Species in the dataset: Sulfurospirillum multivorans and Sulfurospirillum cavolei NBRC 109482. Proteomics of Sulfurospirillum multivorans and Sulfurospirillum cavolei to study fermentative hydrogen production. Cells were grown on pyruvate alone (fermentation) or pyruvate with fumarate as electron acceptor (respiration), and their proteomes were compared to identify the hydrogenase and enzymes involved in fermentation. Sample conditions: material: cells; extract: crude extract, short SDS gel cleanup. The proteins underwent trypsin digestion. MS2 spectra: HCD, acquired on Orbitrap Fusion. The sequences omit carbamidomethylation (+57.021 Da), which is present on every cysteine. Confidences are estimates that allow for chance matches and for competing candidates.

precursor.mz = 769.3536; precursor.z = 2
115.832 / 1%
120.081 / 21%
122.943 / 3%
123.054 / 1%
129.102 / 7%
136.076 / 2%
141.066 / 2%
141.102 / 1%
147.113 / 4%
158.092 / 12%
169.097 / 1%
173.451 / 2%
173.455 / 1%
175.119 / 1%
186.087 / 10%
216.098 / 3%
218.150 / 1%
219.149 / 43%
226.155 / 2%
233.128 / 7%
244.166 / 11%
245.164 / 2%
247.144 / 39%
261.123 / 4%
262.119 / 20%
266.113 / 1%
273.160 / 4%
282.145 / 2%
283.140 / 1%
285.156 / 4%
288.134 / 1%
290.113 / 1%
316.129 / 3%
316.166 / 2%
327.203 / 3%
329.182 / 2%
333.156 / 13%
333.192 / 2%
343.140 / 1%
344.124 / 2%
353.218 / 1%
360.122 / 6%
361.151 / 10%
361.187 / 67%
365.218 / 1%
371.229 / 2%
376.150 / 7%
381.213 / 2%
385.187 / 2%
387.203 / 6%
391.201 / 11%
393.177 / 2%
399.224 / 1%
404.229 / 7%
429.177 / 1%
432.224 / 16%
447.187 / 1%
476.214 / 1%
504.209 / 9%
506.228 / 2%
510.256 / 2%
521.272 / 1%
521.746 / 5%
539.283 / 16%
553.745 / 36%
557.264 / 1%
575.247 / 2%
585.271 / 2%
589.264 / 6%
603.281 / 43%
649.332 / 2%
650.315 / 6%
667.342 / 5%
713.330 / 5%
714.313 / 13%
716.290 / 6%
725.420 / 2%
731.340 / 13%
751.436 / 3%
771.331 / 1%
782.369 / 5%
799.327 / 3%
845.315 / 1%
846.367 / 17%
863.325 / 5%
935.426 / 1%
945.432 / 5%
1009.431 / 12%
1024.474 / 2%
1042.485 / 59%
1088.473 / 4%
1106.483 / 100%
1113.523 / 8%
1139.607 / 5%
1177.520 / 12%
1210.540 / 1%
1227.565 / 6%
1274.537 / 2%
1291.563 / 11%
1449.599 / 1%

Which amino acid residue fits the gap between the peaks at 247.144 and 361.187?
Between the peaks lies a gap of 114.043, matching asparagine (N), for which the residue mass is 114.043.

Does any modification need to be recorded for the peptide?
Yes. To report: oxidation on M11.

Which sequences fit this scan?
VFNAPYDQPDM[Oxidation]PK (very strong)

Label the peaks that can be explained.
y9: 1106.483
b3: 361.187
y9-CH4SO: 1042.485
a2: 219.149
y5: 603.281
b2: 247.144
y9++: 553.745
immonium F: 120.081
int(FN): 262.119
y7: 846.367
b4: 432.224
y5-CH4SO: 539.283
int(FNA): 333.156
y6: 731.340
y6-NH3: 714.313
y8: 1009.431
y10: 1177.520
int(NA-CO): 158.092
y11: 1291.563
y2: 244.166
y3: 391.201
int(NA): 186.087
int(PYDQ): 504.209
y10-CH4SO: 1113.523
int(PYD): 376.150
a4: 404.229
int(PY-CO): 233.128
y1-H2O: 129.102
y11-CH4SO: 1227.565
y10++: 589.264
int(PYDQPD): 716.290
int(PDM[Oxidation]): 360.122
y9-CH4SO++: 521.746
y6-CH4SO: 667.342
y7-CH4SO: 782.369
y8-CH4SO: 945.432
y6-H2O: 713.330
y9-H2O: 1088.473
int(PY): 261.123
y1: 147.113
y3-CH4SO: 327.203
a3: 333.192
y11-NH3: 1274.537
y2-H2O: 226.155
y5-H2O: 585.271
y4: 506.228
immonium Y: 136.076
int(AP): 169.097
int(APYD): 447.187
int(NAP): 283.140
int(AP-CO): 141.102
b8: 935.426
y10-CH4SO++: 557.264

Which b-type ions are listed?
b2, b3, b4 and b8.

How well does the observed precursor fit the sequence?
Theory gives m/z 769.3532; the error is then +0.5 ppm.

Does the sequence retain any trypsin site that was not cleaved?
It has none.

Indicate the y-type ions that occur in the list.
y1, y2, y3, y4, y5, y6, y7, y8, y9, y10 and y11.